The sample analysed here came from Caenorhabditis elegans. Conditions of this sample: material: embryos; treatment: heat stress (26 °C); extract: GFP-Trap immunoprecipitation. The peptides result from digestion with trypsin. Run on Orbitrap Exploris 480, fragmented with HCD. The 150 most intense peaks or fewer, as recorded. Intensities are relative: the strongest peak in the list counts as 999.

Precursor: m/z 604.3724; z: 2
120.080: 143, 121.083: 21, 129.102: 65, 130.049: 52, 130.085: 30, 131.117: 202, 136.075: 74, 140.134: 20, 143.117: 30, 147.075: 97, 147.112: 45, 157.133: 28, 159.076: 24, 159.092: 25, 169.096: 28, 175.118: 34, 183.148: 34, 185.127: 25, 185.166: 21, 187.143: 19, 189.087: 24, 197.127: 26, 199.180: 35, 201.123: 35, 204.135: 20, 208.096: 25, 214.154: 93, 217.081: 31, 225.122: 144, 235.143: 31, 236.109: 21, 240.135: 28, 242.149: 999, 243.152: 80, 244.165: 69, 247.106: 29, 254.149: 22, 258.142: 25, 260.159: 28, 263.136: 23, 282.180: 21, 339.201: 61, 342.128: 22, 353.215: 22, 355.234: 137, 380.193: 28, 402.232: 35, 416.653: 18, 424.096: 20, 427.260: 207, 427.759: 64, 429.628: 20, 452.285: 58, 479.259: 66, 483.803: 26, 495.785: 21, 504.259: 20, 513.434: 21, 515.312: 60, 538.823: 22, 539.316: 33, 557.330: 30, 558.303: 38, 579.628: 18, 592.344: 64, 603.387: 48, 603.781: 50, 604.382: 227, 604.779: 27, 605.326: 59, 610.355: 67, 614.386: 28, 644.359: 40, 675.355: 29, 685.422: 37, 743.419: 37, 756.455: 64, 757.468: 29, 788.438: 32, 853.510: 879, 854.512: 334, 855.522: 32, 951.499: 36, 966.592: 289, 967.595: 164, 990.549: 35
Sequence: IQLPAAVLSAPK, very strong, 99%
Molecular formula: C56H98N14O15
Calculated mass: 1206.7336 Da
Bond coverage: 9 of 11
Protein: DEP domain-containing protein (depd-5, A0ACB1G5X2)
Taxon: Caenorhabditis elegans
Measured neutral mass: 1206.730 Da
Interpreted peaks:
y1-H2O: 129.102
y1-NH3: 130.085
y1: 147.112
SA internal: 159.076
PA internal: 169.096
LS internal: 201.123
a2: 214.154
b2-NH3: 225.122
PAA internal: 240.135
b2: 242.149
b2 13C: 243.152
y2: 244.165
LPA internal: 282.180
QLP internal: 339.201
LPAA internal: 353.215
b3: 355.234
y4: 402.232
y9++: 427.260
y9++ 13C: 427.759
b4: 452.285
y10++: 483.803
y5: 515.312
y11-H2O++: 538.823
y11-NH3++: 539.316
y6: 614.386
y7: 685.422
y8: 756.455
y9: 853.510
y9 13C: 854.512
y9 13C2: 855.522
y10: 966.592
y10 13C: 967.595